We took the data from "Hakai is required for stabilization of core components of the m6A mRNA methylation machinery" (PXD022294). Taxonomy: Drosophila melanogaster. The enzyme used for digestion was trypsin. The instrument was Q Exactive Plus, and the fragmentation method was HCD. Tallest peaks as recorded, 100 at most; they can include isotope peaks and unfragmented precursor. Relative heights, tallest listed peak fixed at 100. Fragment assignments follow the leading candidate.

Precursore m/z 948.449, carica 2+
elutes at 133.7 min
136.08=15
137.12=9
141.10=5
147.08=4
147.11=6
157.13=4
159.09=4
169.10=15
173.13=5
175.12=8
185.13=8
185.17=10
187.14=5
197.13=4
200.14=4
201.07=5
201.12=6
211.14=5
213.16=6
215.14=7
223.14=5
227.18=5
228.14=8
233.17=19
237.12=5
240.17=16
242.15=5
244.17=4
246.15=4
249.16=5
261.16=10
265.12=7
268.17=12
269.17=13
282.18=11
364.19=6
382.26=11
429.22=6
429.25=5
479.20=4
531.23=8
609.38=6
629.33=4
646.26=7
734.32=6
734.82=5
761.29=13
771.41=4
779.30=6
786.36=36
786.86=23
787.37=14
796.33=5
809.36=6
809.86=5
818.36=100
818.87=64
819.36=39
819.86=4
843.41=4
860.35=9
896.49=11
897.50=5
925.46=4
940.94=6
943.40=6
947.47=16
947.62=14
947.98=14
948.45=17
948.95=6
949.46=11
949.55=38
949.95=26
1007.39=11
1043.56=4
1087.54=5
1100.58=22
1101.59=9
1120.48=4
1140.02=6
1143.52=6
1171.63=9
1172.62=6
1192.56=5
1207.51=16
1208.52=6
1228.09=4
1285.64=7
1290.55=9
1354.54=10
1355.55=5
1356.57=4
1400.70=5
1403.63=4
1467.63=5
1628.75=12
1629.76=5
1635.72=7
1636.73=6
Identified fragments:
175.12  y1
531.23  y3
646.26  y4
761.29  y5
860.35  y6
1007.39  y7
1120.48  y8
1207.51  y9
1354.54  y10
1467.63  y11
734.32  y11^2+
1635.72  y13
818.36  y13^2+
261.16  b2
429.25  b4
943.40  y7-CH4SO
1143.52  y9-CH4SO
1290.55  y10-CH4SO
1403.63  y11-CH4SO
786.36  y13-CH4SO^2+
809.36  y13-H2O^2+
233.17  a2
282.18  LPA internal
429.22  PALM[+15.9949] internal
629.33  PALM[+15.9949]SL internal
734.82  y11^2+ isotope
786.86  y13-CH4SO^2+ isotope
787.37  y13-CH4SO^2+ 2nd isotope
809.86  y13-H2O^2+ isotope
818.87  y13^2+ isotope
819.36  y13^2+ 2nd isotope
819.86  y13^2+ 3rd isotope
1208.52  y9 isotope
1355.55  y10 isotope
1636.73  y13 isotope
First choice: FLPALM[+15.9949]SLM[+15.9949]VDDQC[+125.0477]R, probability 90%
Modifications: oxidation on M6, oxidation on M9 and N-ethylmaleimide on C14
Calculated mass: 1894.8627 Da
Share of listed intensity explained: 48%
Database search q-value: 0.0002
Protein's organism: Drosophila melanogaster